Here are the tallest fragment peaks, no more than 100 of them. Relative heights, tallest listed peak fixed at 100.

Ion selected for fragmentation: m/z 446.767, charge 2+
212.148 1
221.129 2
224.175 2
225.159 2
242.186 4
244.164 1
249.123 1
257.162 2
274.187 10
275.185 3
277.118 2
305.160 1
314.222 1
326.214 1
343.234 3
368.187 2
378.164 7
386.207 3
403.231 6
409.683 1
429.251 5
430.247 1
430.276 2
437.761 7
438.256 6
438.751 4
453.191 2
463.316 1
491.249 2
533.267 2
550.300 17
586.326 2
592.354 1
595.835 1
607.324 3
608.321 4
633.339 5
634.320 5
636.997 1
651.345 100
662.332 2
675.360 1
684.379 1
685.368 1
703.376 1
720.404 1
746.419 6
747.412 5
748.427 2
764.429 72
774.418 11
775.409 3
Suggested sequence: KLTFEVR
How sure: secure
Modifications: none | Formula: C41H69N11O11 | Monoisotopic mass: 891.5178 Da | Bond coverage: 5 of 6 | Neutral mass: 891.519 Da
Identified fragments: 651.345: y5 | 764.429: y6 | 550.300: y4 | 274.187: y2 | 378.164: TFE internal | 437.761: precursor-H2O(2+) | 403.231: y3 | 438.256: precursor-NH3(2+) | 746.419: y6-H2O | 633.339: y5-H2O | 634.320: y5-NH3 | 242.186: b2 | 343.234: b3 | 386.207: y3-NH3 | 277.118: FE internal | 533.267: y4-NH3 | 224.175: b2-H2O | 221.129: TF-CO internal | 491.249: LTFE internal | 225.159: b2-NH3 | 257.162: y2-NH3 | 249.123: TF internal

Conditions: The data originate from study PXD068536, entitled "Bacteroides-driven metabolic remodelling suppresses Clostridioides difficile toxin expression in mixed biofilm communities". Taxon: Phocaeicola dorei CL02T00C15. Sample details: strain: CL02T00C15; medium: SAB+ broth. Digest: trypsin. Note that the instrument was timsTOF Pro.